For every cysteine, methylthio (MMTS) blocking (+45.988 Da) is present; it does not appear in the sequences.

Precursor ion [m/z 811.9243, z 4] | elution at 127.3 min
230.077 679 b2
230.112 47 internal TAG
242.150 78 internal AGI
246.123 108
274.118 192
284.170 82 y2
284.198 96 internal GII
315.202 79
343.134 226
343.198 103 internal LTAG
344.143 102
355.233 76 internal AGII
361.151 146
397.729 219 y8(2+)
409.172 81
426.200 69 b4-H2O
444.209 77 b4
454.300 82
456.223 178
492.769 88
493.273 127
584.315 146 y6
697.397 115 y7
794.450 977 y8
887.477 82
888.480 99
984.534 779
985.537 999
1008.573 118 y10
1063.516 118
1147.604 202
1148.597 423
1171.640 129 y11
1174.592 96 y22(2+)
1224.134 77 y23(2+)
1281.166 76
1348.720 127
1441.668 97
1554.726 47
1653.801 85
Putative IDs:
#1 DNLTAGIIVAGYDDKNKGEVYTIPLGGSVHK (confidence 0.90)
Mods: none
Theoretical neutral mass: 3243.6776 Da
Precursor mass error: -2.9 ppm
Share of listed intensity explained: 41%
Cleavages seen: 10 of 30
From protein: Proteasome subunit beta type-1 (PRE3, P38624)
Residues whose order the peaks leave open: D1-N2, L3-T4, A5-I8, A10-V20, T22-I23, G26-V29, H30-K31

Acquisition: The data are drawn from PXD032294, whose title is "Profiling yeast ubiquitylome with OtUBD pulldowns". The biological source of the sample is Saccharomyces cerevisiae. The sample was digested using trypsin. Instrument for these spectra: Q Exactive.